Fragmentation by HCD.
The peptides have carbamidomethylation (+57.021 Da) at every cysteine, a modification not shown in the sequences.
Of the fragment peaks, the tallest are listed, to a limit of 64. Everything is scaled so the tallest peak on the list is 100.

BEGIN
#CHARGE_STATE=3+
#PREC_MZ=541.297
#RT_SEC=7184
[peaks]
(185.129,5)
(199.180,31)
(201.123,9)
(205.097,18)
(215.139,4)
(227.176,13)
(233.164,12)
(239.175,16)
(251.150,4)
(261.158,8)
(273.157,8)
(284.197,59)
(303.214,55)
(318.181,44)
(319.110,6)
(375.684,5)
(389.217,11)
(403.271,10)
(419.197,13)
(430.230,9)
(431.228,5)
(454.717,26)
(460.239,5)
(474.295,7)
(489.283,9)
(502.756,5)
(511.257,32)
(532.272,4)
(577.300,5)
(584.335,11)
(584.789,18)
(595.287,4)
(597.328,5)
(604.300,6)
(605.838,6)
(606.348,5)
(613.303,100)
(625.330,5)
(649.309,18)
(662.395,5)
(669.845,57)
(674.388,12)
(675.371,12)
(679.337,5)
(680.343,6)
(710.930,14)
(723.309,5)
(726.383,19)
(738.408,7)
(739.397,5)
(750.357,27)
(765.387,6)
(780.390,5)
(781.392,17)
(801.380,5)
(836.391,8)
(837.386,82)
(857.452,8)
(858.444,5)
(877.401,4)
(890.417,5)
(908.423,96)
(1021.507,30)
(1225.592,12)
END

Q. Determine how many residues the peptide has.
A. Length: 15 residues.

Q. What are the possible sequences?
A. GLLLGFLASTCADKR
Probability correct: 0.99

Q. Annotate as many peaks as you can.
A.
185.129  internal LA
199.180  internal LL-CO
205.097  internal GF
227.176  internal LL
233.164  internal FL-CO
261.158  internal FL
284.197  b3
303.214  y2
318.181  internal LGF
375.684  y6++
389.217  internal GFLA
419.197  y7++
454.717  y8++
489.283  y4
511.257  y9++
584.789  y10++
604.300  y11-H2O++
613.303  y11++
649.309  y5
669.845  y12++
726.383  y13++
750.357  y6
837.386  y7
890.417  y8-H2O
908.423  y8
1021.507  y9
1225.592  y11

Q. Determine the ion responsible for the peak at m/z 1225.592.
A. The signal at m/z 1225.592 corresponds to y11, namely the last 11 residues (GFLASTCADKR), charge 1+.

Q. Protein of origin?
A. Stalled ribosome sensor GCN1 (GCN1, Q92616), residues 1928 to 1942.

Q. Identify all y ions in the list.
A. y2, y4, y5, y6, y7, y8, y9, y10, y11, y12 and y13.

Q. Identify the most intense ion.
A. m/z 613.303 is y11++: the last 11 residues (GFLASTCADKR), charge 2+.